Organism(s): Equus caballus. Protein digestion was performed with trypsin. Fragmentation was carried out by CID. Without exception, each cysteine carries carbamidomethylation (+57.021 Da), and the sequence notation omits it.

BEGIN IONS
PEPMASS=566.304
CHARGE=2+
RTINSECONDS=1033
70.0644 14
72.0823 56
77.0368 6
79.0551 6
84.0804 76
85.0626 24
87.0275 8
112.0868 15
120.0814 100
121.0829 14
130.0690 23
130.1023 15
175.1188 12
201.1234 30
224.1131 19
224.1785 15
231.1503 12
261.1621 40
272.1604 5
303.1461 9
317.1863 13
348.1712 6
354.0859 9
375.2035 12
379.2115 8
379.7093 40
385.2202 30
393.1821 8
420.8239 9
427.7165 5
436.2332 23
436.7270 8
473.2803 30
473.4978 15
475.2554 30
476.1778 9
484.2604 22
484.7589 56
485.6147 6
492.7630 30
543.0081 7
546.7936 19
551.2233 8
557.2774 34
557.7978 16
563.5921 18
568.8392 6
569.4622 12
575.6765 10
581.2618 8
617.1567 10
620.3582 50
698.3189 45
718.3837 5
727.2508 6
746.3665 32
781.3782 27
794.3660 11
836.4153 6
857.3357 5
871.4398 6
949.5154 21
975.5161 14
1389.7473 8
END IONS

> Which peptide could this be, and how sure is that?
FLNHFANIR
Confidence: 99%

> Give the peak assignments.
112.0868 [imm(R-17)]; 120.0814 [imm(F)]; 121.0829 [imm(F) M+1]; 175.1188 [y1]; 261.1621 [b2]; 375.2035 [b3]; 379.2115 [y6^2]; 385.2202 [y3-17]; 427.7165 [y7-17^2]; 436.2332 [y7^2]; 473.2803 [y4]; 484.2604 [y8-17^2]; 492.7630 [y8^2]; 557.7978 [prec-17^2]; 620.3582 [y5]; 871.4398 [y7]

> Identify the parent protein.
NADH dehydrogenase [ubiquinone] 1 alpha subcomplex subunit 9, mitochondrial (K9K273), residues 213 to 221; it is shared, with other genes numbering 1.

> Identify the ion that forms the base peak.
The annotation at m/z 120.0814 is imm(F), which stands for the immonium ion of phenylalanine.